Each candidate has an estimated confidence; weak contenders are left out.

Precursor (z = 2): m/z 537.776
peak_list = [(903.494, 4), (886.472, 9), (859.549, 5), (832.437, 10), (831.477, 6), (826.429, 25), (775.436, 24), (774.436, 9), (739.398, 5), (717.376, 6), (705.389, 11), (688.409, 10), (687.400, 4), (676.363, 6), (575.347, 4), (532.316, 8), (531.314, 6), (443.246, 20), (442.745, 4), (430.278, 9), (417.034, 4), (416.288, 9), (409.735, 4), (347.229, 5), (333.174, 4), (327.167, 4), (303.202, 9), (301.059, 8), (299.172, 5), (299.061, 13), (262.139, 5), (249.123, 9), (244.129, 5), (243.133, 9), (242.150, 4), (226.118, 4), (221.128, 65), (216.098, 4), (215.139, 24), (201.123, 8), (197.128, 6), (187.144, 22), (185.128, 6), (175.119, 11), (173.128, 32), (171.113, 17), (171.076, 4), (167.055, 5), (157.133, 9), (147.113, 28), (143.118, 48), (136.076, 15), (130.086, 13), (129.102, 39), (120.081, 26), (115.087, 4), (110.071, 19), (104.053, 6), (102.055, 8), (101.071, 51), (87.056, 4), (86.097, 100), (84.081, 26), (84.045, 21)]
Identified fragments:
y1 +K 147.113
y3 +SL 347.229
y6 +TQY 739.398
y7 +S 826.429
b2 +TF 249.123
y1-H2O 129.102
y1-NH3 130.086
a2 221.128
immonium Q-NH3 84.045
immonium K-NH3 84.081
immonium L/I 86.097
immonium Q 101.071
immonium F 120.081
immonium Y 136.076
Putative IDs:
* TFSTQYSLK [secure, 99%]
PTMs: none
Formula: C49H75N11O16
Calculated mass: 1073.5393 Da
Explained intensity: 47%
Bond coverage: 4 of 8
Precursor neutral mass: 1073.537 Da
Another precursor seems to contribute: GLQSGVDIGVK (2+, m/z 536.80): b2 171.113, b3 299.172, y3 303.202, y4 416.288, y5 531.314, y7 687.400, y8 774.436

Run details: The study covers Homo sapiens and Mus musculus. Cleavage enzyme: trypsin. The mass spectrometer used for acquisition was Q Exactive.